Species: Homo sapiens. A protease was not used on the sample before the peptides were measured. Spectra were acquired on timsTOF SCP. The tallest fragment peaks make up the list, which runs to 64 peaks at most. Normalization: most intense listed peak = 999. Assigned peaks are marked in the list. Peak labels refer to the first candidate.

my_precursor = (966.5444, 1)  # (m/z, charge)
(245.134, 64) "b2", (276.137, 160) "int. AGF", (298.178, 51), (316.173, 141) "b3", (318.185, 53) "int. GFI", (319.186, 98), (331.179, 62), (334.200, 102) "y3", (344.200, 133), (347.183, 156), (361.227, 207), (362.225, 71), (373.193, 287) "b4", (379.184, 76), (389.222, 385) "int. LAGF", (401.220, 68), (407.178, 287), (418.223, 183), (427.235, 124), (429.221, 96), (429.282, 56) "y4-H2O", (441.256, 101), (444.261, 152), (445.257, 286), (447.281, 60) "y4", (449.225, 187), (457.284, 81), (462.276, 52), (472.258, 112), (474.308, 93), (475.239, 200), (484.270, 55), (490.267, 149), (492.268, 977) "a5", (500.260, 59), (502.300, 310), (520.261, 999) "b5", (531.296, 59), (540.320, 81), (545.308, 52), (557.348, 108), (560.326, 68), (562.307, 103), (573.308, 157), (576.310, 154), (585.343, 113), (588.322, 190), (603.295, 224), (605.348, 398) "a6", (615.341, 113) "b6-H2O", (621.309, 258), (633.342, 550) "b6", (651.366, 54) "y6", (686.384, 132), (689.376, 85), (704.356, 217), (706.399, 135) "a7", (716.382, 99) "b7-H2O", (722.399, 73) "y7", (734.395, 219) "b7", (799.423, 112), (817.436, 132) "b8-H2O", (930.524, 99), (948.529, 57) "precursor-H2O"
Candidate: MLAGFITTL (0.99)
Modifications: none; Formula: C45H75N9O12S; Calculated monoisotopic mass: 965.5256 Da; Matched intensity: 47%; Precursor neutral mass: 965.537 Da; Stretches of unproven order: M1-L2, T8-L9